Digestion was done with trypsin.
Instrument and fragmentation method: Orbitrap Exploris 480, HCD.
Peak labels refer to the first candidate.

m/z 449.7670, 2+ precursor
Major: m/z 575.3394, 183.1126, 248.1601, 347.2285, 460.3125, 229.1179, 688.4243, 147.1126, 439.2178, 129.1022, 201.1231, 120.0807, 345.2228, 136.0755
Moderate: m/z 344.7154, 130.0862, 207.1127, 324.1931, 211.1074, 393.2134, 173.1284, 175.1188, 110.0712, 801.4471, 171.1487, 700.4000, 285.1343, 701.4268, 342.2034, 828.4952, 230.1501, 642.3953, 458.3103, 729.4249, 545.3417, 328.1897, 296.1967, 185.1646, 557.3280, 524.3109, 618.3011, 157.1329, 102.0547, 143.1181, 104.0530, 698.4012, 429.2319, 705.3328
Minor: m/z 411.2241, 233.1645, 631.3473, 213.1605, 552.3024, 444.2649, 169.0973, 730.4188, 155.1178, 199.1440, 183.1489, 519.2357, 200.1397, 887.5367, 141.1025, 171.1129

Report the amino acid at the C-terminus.
K, that is, lysine.

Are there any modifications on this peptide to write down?
Affirmative: cyclisation to pyroglutamate on the N-terminus.

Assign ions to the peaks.
* 575.34 = y5
* 183.11 = a2
* 248.16 = y2
* 347.23 = y3
* 460.31 = y4
* 229.12 = int. LD
* 688.42 = y6
* 147.11 = y1
* 439.22 = b4
* 129.10 = y1-H2O
* 201.12 = int. VT
* 344.72 = y6++
* 130.09 = y1-NH3
* 324.19 = b3
* 211.11 = b2
* 173.13 = int. VT-CO
* 342.20 = int. LDI
* 230.15 = y2-H2O
* 296.20 = a3
* 185.16 = int. VL-CO
* 557.33 = y5-H2O
* 524.31 = a5
* 429.23 = int. DIVT
* 411.22 = a4
* 213.16 = int. VL
* 552.30 = b5

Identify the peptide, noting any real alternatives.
{"[-17.0265]-QVLDIVTK": "99%"}
Looks chimeric with: AYFHVSPSIGIR, 3+, precursor 449.58. Ions: y1 175.12, y3 345.22, y4 458.31, b4 519.24, y5 545.34, b5 618.30, y6 642.40, b6 705.33, y7 729.42, y8 828.50